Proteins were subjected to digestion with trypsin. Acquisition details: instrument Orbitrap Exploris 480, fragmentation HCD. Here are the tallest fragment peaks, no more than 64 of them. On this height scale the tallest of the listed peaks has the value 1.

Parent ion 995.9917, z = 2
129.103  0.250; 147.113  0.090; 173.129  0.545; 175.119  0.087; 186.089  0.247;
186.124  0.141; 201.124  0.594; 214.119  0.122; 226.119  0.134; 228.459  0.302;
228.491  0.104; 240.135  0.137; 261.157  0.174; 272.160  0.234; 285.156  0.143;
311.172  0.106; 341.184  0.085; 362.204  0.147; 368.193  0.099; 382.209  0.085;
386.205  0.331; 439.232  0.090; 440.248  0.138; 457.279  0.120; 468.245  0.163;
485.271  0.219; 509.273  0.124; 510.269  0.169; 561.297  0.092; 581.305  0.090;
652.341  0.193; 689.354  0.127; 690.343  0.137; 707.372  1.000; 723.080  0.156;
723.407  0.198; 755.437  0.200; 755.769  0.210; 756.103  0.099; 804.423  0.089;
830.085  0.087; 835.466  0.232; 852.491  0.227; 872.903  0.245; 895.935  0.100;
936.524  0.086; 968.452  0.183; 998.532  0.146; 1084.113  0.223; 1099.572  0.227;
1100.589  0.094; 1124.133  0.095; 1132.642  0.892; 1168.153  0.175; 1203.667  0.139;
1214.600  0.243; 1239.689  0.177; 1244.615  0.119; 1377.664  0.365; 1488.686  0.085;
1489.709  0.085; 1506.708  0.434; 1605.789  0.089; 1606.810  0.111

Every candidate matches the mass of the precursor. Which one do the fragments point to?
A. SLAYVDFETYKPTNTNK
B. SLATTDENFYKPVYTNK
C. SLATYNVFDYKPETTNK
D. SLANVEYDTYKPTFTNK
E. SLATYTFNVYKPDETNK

D. b and y ions matched to peaks: 6 for A, 6 for B, 7 for C, 17 for D and 6 for E.

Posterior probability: 99%
Fragment annotation: y6 707.372; b2 201.124; a2 173.129; y12 1506.708; y11 1377.664; b4 386.205; y1-H2O 129.103; AN internal 186.089; y10 1214.600; b3 272.160; y7 835.466; y9 1099.572; b5 485.271; y2 261.157; b5-NH3 468.245; y3 362.204; y8 998.532; ANV internal 285.156; NV-CO internal 186.124; y6-NH3 690.343; y6-H2O 689.354; y4 509.273; NV internal 214.119; a5 457.279; y15++ 895.935; b4-H2O 368.193; y1 147.113; y13 1605.789; y12-H2O 1488.686